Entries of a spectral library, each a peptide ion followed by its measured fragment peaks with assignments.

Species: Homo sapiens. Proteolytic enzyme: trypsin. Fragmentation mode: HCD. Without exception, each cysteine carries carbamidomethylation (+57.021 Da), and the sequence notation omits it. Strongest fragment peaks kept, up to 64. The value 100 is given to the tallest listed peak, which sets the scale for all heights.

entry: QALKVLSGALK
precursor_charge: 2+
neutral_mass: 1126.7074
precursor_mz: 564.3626
mz: [120.081,129.102,130.087,147.113,154.098,155.082,172.108,173.129,174.066,180.102,182.092,187.072,199.108,200.103,201.124,216.134,227.103,234.145,242.187,260.197,261.126,291.166,295.177,310.140,313.188,329.190,349.171,388.255,408.271,458.236,464.816,475.288,500.331,523.329,534.287,546.845,555.356,555.852,571.321,588.373,590.348,615.832,663.359,663.859,669.430,686.348,687.441,714.383,714.883,738.377,785.414,786.417,795.400,815.538,850.511,868.529,884.484,885.486,928.620,942.468,963.608,964.589,981.608,1100.607]
intensity: [20,50,12,21,5,6,11,25,5,25,11,7,6,14,8,6,2,10,9,9,9,5,5,2,9,11,2,5,2,6,5,13,6,11,6,2,66,100,11,23,3,3,6,11,6,12,32,7,7,9,9,15,21,22,6,4,6,14,17,7,5,4,4,7]
ion: [null,"y1-H2O","y1-NH3","y1",null,null,"a2","internal-LS-CO",null,null,"b2-H2O",null,null,"b2","internal-LS",null,null,null,"y2-H2O","y2",null,null,"b3-H2O",null,"b3",null,null,"y4","y8²⁺",null,"y9²⁺","y5","y10²⁺","b5-NH3",null,null,"p-H2O²⁺","p-NH3²⁺",null,"y6",null,null,null,null,"y7-H2O",null,"y7",null,null,null,null,null,null,"y8","b9-H2O","b9",null,null,"y9",null,"b10-H2O","b10-NH3","b10",null]
Confidence: 99%

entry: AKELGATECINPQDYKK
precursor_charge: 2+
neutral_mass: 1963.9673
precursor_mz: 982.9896
mz: [129.103,130.087,147.112,175.119,183.113,200.140,223.030,240.133,275.209,286.141,292.167,311.172,329.183,341.146,399.224,414.272,438.272,442.268,455.186,499.287,504.211,527.282,553.303,570.325,618.256,632.305,746.345,760.400,778.412,800.414,818.898,819.405,874.418,875.433,883.423,892.455,918.438,919.449,947.464,960.446,973.577,973.981,974.486,975.451,976.472,994.534,1005.537,1073.521,1165.573,1187.574,1188.596,1294.606,1295.631,1395.657,1466.680,1505.693,1506.675,1523.724,1525.701,1527.698,1528.723,1636.811,1637.790,1765.814]
intensity: [80,6,7,6,3,28,8,4,14,13,10,12,32,16,20,5,22,12,3,8,9,6,15,15,6,16,6,7,69,7,6,7,6,3,8,32,3,4,6,8,12,12,16,6,6,100,10,11,21,27,11,21,12,38,19,3,3,55,12,12,8,21,12,7]
ion: ["y1-H2O","y1-NH3","y1",null,"b2-NH3","b2",null,null,"y2",null,"internal-YK","b3-H2O","b3","internal-PQD",null,"a4","y3","b4","internal-NPQD","b5","internal-TECI",null,"y4","b6",null,"internal-PQDYK",null,"y6-H2O","y6","b8","y14²⁺","y14²⁺+i","y15-H2O²⁺","y7-NH3","y15²⁺","y7",null,null,"y16²⁺","b9",null,"p-H2O²⁺","p-NH3²⁺",null,null,null,"y8","b10","y9","b11",null,"y10",null,"y11","y12","y13-H2O","y13-NH3","y13",null,"b14",null,"y14",null,"y15"]
Confidence: 99%